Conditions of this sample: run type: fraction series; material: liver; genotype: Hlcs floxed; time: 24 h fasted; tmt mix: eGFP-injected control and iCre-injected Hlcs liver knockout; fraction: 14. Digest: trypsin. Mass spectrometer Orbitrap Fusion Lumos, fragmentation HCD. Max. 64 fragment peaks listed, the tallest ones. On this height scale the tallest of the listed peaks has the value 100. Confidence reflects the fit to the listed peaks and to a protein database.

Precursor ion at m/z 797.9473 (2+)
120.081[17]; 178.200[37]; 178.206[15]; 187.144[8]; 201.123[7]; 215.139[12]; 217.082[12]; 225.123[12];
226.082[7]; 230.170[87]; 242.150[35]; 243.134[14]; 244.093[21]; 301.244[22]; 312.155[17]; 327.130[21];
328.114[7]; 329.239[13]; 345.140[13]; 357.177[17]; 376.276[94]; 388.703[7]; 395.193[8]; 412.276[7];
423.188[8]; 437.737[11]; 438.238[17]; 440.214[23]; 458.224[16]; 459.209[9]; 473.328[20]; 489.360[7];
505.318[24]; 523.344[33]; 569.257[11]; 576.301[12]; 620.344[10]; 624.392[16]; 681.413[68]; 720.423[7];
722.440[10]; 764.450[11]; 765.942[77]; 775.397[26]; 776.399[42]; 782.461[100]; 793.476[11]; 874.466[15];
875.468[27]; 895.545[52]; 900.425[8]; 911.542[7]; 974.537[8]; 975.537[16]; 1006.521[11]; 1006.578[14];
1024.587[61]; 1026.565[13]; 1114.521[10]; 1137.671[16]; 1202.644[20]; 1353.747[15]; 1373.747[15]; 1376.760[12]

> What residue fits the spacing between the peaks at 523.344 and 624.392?
The spacing of 101.048 matches threonine (T), whose residue mass is 101.048.

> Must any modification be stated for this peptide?
Yes. Modification entry: a TMT 6/10/11-plex tag on K12.

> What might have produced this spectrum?
IQDTIEITGTFK[TMT6plex]
Conf.: confident
Next best: none close

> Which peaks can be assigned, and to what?
376.276 = y(1), 523.344 = y(2), 624.392 = y(3), 681.413 = y(4), 782.461 = y(5), 895.545 = y(6), 1024.587 = y(7), 1137.671 = y(8), 1353.747 = y(10), 242.150 = b(2), 357.177 = b(3), 458.224 = b(4), 764.450 = y(5)-H2O, 1006.578 = y(7)-H2O, 225.123 = b(2)-NH3, 440.214 = b(4)-H2O, 187.144 = internal TI-CO, 215.139 = internal TI, 217.082 = internal DT, 243.134 = internal IE, 244.093 = internal QD, 327.130 = internal QDT-H2O, 345.140 = internal QDT, 459.209 = internal DTIE, 120.081 = imm(F), 230.170 = intact tag

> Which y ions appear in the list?
y1, y2, y3, y4, y5, y6, y7, y8 and y10.